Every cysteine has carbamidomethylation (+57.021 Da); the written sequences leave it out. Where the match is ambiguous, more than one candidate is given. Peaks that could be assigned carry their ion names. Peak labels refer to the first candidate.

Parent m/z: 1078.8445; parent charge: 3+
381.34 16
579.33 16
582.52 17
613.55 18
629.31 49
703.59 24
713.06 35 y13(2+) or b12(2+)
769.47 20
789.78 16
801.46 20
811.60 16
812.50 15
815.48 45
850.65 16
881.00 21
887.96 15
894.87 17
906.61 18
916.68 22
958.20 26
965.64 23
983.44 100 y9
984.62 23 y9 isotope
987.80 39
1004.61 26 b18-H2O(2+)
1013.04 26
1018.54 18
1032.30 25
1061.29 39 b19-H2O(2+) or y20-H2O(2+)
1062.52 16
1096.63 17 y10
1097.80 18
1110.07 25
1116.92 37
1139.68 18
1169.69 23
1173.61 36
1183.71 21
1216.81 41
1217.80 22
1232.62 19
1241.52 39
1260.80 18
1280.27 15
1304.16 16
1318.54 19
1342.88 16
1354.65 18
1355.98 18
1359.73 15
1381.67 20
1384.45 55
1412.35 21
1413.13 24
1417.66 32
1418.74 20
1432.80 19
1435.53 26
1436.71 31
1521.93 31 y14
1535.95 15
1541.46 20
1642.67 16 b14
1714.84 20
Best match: NPDNYFMDVEQAAFAPTNIIPGLDFSPDK(+8)
Probability correct: 45%
Could also be: none in contention

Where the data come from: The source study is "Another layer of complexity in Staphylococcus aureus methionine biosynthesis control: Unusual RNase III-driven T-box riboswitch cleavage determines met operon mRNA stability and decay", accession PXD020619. Sample organism: Staphylococcus aureus subsp. aureus str. Newman. Recorded for this sample: strain: Newman; material: cells; medium: chemically defined medium without methionine; treatment: methionine addition after methionine deprivation; dose: 10 mM methionine. The digesting enzyme was trypsin. Expect fragment mass errors of up to 0.5 m/z.